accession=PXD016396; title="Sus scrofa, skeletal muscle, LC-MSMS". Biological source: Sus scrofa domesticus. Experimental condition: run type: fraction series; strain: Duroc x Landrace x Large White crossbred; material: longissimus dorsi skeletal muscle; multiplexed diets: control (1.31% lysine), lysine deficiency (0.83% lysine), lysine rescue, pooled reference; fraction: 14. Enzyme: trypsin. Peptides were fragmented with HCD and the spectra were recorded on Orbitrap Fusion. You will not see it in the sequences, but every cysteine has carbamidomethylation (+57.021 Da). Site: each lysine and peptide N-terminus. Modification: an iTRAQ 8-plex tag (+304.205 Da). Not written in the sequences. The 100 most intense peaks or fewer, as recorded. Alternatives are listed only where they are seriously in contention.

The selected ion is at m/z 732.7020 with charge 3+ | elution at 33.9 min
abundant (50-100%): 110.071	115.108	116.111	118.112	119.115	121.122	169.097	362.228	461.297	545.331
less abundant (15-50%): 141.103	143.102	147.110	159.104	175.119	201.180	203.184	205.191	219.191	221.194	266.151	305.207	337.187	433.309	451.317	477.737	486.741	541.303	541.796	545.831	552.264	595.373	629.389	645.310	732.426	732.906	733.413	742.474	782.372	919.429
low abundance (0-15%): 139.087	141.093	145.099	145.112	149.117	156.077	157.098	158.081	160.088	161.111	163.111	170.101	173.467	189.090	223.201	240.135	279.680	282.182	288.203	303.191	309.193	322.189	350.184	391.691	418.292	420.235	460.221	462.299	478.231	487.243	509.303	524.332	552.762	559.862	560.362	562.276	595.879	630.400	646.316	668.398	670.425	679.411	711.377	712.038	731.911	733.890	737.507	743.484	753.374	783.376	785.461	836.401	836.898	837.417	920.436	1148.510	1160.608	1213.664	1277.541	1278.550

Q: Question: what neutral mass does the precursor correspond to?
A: Multiplying (m/z − 1.00728) by 3 gives a neutral mass of 2195.084 Da.

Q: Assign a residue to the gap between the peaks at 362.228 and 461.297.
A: The interval measures 99.069 and matches valine (V), residue mass 99.068.

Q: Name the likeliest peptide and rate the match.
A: GVPALIENDHHM(ox)NCIR (confidence 99%)

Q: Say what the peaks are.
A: 110.07 (H immonium) | 115.11 (reporter) | 116.11 (reporter) | 118.11 (reporter) | 119.12 (reporter) | 121.12 (reporter) | 175.12 (y1+) | 282.18 (internal PAL) | 288.20 (y2+) | 362.23 (b1+) | 433.31 (a2+) | 461.30 (b2+) | 462.30 (b2+ iso1) | 562.28 (y4+) | 629.39 (b4+) | 645.31 (y5-CH4SO+) | 646.32 (y5-CH4SO+ iso1) | 742.47 (b5+) | 743.48 (b5+ iso1) | 782.37 (y6-CH4SO+) | 783.38 (y6-CH4SO+ iso1) | 919.43 (y7-CH4SO+) | 920.44 (y7-CH4SO+ iso1) | 1213.66 (b9+) | 1277.54 (y10-CH4SO+) | 1278.55 (y10-CH4SO+ iso1)

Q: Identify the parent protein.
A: Glycogen debranching enzyme (A0A8D2C351), residues 270 to 285; the same sequence is also encoded elsewhere (other genes: 36).

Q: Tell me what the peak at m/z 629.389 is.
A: The peak at m/z 629.389 is the ion b4+, which here means the first 4 residues (GVPA), charge 1+.